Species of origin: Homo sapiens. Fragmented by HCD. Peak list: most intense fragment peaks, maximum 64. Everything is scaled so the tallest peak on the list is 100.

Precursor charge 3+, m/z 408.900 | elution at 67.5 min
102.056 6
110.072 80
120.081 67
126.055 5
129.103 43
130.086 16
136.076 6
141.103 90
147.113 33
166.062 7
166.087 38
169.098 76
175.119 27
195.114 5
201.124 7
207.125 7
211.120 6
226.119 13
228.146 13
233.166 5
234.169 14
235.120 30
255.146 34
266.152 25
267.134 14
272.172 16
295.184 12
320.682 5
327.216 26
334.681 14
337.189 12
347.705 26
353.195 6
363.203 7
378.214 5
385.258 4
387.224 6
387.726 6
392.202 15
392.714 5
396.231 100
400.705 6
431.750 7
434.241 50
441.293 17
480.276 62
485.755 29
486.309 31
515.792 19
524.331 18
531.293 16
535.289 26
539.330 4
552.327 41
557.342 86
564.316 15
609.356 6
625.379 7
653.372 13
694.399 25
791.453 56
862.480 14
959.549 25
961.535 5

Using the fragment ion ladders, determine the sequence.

The precursor ion at m/z 408.900 carries charge 3+, so its neutral mass is 1223.678 Da.

y ladder, starting at 19.018 for water plus a proton, read from the C-terminus:
y1 175.119: +156.101 = R
y2 272.172: +97.053 = P
y3 385.258: +113.086 = L/I
y4 486.309: +101.051 = T
y5 557.342: +71.033 = A
y6 694.399: +137.057 = H
y7 791.453: +97.054 = P
y9 959.549: +168.096 = a gap, perhaps A + P
Beyond the last y ion, up to the whole peptide (MH+): 265.14 = a gap, perhaps H + K, or H + Q

For the b series, read from the N-terminus and start from a proton (1.007):
b2 195.114: +194.107 = perhaps P + P
b3 266.152: +71.038 = A
b4 363.203: +97.051 = P
b5 434.241: +71.038 = A
b6 531.293: +97.052 = P

That gives [194.107]APAPHATLPR; these steps do not settle the rest. Read L as L or I.

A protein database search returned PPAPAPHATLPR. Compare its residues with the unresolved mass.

The gap of 194.107 is PP, calculated 194.106.
The peptide's calculated mass is 1223.677 Da.

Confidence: secure
What each peak is: immonium H 110.07 | internal PA-CO 141.10 | internal PA 169.10 | y1 175.12 | b2 195.11 | internal PH-CO 207.13 | internal PH 235.12 | y2-NH3 255.15 | b3 266.15 | y2 272.17 | b7 2+ 334.68 | internal PAPA 337.19 | y6 2+ 347.71 | b4 363.20 | y3 385.26 | y7-H2O 2+ 387.22 | y7 2+ 396.23 | y8 2+ 431.75 | b5 434.24 | y9 2+ 480.28 | y4 486.31 | y10 2+ 515.79 | b6 531.29 | y5-H2O 539.33 | y5 557.34 | y11 2+ 564.32 | y6 694.40 | y7 791.45 | y9 959.55